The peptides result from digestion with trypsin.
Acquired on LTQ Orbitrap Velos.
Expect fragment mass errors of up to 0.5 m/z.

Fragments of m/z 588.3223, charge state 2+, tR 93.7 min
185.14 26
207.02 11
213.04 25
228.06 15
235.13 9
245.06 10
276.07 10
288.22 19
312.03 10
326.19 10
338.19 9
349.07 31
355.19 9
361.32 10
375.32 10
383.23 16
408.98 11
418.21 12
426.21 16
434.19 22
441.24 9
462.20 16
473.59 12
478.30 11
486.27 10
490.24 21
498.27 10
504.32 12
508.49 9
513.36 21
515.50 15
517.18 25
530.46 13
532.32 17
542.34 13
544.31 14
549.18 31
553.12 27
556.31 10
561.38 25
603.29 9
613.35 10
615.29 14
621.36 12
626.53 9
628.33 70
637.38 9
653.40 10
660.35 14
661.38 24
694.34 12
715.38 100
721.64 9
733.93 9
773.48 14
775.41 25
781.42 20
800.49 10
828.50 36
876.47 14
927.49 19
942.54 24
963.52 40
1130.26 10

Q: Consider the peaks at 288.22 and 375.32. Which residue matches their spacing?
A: A gap of 87.10 fits serine (S), residue mass 87.03.

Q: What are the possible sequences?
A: VLSTDVADSIR, firm

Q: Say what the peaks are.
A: y2 288.22 | y3 375.32 | y4 490.24 | y5 561.38 | y6 660.35 | y7 775.41 | y8 876.47 | y9 963.52 | b2 213.04 | b6 615.29 | y5-NH3 544.31 | b4-H2O 383.23 | b5-H2O 498.27 | a2 185.14

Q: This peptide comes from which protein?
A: phenylalanine--tRNA ligase (CGC21_20025, A0A3Q8IG22), residues 20 to 30 (shared; other genes: 1).

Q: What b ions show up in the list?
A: b2 and b6.

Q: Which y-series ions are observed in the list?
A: y2, y3, y4, y5, y6, y7, y8 and y9.